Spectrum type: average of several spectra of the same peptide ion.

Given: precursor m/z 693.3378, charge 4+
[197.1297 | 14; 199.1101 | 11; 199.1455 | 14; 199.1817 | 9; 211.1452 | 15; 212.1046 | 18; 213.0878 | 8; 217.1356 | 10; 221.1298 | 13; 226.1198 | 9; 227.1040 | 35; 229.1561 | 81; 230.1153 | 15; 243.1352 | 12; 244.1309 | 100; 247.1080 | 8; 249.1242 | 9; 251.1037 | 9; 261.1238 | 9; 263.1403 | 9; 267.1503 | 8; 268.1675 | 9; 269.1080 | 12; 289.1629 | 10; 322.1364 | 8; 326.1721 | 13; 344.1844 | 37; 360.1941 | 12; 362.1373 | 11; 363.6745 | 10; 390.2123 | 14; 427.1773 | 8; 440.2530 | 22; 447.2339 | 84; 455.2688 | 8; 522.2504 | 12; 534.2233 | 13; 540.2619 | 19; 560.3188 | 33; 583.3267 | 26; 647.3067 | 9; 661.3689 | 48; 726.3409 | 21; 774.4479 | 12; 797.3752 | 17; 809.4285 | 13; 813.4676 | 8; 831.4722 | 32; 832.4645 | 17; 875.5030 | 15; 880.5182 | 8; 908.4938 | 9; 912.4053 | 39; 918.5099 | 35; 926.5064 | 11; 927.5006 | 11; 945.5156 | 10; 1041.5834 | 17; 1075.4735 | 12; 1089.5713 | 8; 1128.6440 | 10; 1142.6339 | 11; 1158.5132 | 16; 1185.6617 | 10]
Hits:
#1 HMASLWADYTFFDGPLSGLTLGTGGR (almost certain, 99%)
Share of listed intensity explained: 45%
Protein: Ferrichrome outer membrane transporter/phage receptor (fhuA, P06971)
Position in protein: 645-670
Taxon: Escherichia coli
Residues the ladder does not order: H1-M2, A3-S4, T10-D13, P15-L16, G24-R26
Annotated peaks:
[197.1297 | 14 = ?; 199.1101 | 11 = ?; 199.1455 | 14 = ?; 199.1817 | 9 = ?; 211.1452 | 15 = internal PL; 212.1046 | 18 = ?; 213.0878 | 8 = ?; 217.1356 | 10 = ?; 221.1298 | 13 = internal TF-CO; 226.1198 | 9 = ?; 227.1040 | 35 = ?; 229.1561 | 81 = ?; 230.1153 | 15 = ?; 243.1352 | 12 = ?; 244.1309 | 100 = ?; 247.1080 | 8 = ?; 249.1242 | 9 = internal TF; 251.1037 | 9 = ?; 261.1238 | 9 = ?; 263.1403 | 9 = ?; 267.1503 | 8 = ?; 268.1675 | 9 = internal GPL; 269.1080 | 12 = b2; 289.1629 | 10 = y3; 322.1364 | 8 = b3-H2O; 326.1721 | 13 = ?; 344.1844 | 37 = ?; 360.1941 | 12 = ?; 362.1373 | 11 = ?; 363.6745 | 10 = b6^2+; 390.2123 | 14 = y4; 427.1773 | 8 = b4; 440.2530 | 22 = ?; 447.2339 | 84 = y5; 455.2688 | 8 = ?; 522.2504 | 12 = b5-H2O; 534.2233 | 13 = ?; 540.2619 | 19 = b5; 560.3188 | 33 = y6; 583.3267 | 26 = ?; 647.3067 | 9 = ?; 661.3689 | 48 = y7; 726.3409 | 21 = b6; 774.4479 | 12 = y8; 797.3752 | 17 = b7; 809.4285 | 13 = ?; 813.4676 | 8 = y9-H2O; 831.4722 | 32 = y9; 832.4645 | 17 = y9 isotope; 875.5030 | 15 = ?; 880.5182 | 8 = ?; 908.4938 | 9 = ?; 912.4053 | 39 = b8; 918.5099 | 35 = y10; 926.5064 | 11 = ?; 927.5006 | 11 = ?; 945.5156 | 10 = ?; 1041.5834 | 17 = ?; 1075.4735 | 12 = b9; 1089.5713 | 8 = ?; 1128.6440 | 10 = y12; 1142.6339 | 11 = ?; 1158.5132 | 16 = b10-H2O; 1185.6617 | 10 = y13]

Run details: Sample: Escherichia coli. Method used for fragmentation: HCD.